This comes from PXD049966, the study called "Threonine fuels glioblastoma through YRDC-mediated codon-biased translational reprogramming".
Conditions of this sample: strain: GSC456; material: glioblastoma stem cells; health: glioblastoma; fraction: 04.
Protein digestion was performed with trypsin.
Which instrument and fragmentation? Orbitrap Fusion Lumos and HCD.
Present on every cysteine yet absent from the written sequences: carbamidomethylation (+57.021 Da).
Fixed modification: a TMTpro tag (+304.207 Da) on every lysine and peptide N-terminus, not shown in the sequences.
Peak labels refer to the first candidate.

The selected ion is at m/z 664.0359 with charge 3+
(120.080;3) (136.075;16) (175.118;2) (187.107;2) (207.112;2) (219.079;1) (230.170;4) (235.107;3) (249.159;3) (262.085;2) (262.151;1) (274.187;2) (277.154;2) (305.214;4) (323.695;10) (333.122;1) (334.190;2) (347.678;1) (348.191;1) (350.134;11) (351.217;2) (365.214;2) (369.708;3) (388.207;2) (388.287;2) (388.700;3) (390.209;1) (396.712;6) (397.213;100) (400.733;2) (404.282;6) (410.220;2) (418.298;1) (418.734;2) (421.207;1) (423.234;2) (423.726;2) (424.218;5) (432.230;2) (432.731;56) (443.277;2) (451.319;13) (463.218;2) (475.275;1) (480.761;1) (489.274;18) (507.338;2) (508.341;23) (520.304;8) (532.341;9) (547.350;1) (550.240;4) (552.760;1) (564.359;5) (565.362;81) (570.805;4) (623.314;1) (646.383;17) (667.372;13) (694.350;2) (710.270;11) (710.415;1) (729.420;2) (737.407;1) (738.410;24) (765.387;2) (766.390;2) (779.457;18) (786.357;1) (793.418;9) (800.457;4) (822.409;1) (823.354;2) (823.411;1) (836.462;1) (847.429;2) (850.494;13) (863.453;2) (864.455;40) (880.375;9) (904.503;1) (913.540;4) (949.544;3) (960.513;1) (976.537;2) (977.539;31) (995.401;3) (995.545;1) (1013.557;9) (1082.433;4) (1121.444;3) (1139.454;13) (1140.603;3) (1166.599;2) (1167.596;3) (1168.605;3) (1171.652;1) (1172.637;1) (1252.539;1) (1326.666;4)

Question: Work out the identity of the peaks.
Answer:
y1 +K: 451.319
y2 +G: 508.341
y3 +G: 565.362
y5 +DV: 779.457
y6 +A: 850.494
y7 +Y: 1013.557
b1 +V: 404.282
b2 +Q: 532.341
b3 +N: 646.383
b4 +M[Oxidation]: 793.418
b5 +A: 864.455
b6 +L: 977.539
b7 +Y: 1140.603
b9 +AD: 1326.666
y3-H2O: 547.350
y7-H2O: 995.545
b4-CH4SO: 729.420
b5-CH4SO: 800.457
b5-NH3: 847.429
b6-CH4SO: 913.540
b6-NH3: 960.513
a5: 836.462
a6: 949.544
int. YA-CO: 207.112
int. M[Oxidation]A: 219.079
int. YA: 235.107
int. LY-CO: 249.159
int. NM[Oxidation]: 262.085
int. LY: 277.154
int. NM[Oxidation]A: 333.122
int. ALY: 348.191
int. YAD: 350.134
int. LYAD: 463.218
imm Y: 136.075
intact tag: 305.214

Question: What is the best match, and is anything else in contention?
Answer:
1. VQNM[Oxidation]ALYADVGGK 99%
Probably co-isolated: GSAFAIGSDGLCCQSR [z=3] - y1 175.118, y2 262.151, y3 390.209, b3 520.304, y4 550.240, b4 667.372, y5 710.270, b5 738.410, y6 823.354, y7 880.375, y8 995.401, y9 1082.433, y10 1139.454, b10 1167.596, y11 1252.539